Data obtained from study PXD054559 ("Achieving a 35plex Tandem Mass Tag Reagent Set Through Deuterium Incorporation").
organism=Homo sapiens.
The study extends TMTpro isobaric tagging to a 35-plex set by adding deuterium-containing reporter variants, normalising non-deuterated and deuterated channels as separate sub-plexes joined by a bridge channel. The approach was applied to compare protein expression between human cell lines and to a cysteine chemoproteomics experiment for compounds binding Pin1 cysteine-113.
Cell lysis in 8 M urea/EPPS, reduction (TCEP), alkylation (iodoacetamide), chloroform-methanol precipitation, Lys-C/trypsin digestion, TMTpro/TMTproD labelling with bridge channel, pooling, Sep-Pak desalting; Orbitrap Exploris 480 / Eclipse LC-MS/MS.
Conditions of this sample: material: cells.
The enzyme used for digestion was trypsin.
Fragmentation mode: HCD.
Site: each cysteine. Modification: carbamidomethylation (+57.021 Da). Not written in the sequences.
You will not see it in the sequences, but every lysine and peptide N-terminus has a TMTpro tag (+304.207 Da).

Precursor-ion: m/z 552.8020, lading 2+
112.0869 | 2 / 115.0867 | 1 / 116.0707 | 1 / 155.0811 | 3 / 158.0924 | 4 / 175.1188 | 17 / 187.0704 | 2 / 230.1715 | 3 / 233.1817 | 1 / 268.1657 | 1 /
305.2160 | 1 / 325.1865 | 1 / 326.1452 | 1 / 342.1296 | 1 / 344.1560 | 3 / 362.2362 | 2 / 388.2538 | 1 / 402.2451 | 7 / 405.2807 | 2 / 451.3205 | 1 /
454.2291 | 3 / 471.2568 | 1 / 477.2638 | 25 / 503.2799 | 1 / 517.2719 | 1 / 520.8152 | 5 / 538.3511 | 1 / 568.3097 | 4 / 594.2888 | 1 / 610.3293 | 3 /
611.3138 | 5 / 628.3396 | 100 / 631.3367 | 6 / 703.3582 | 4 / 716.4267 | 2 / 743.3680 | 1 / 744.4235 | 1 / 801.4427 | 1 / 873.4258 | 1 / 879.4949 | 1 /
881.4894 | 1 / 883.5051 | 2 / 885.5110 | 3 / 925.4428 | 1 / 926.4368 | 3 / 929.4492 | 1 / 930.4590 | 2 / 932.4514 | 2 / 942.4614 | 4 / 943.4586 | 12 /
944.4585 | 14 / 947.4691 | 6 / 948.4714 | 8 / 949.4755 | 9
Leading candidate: GDPGLGER
Certainty: 99%
Close rivals: nothing close
PTMs: only the fixed ones | Elemental formula: C40[13C]7H78N12[15N]2O16 | Monoisotopic mass: 1103.5896 Da | Explained intensity: 63% | Protein's organism: Homo sapiens
Explained peaks:
112.0869,immonium R-NH3
155.0811,int(PG)
158.0924,y1-NH3
175.1188,y1
187.0704,int(GE)
268.1657,int(PGL)
305.2160,cleaved tag
325.1865,int(PGLG)
344.1560,y3-NH3
362.2362,b1
454.2291,int(PGLGE)
477.2638,b2
610.3293,y6-H2O
611.3138,y6-NH3
628.3396,y6
631.3367,b4
716.4267,a5
743.3680,y7
744.4235,b5
801.4427,b6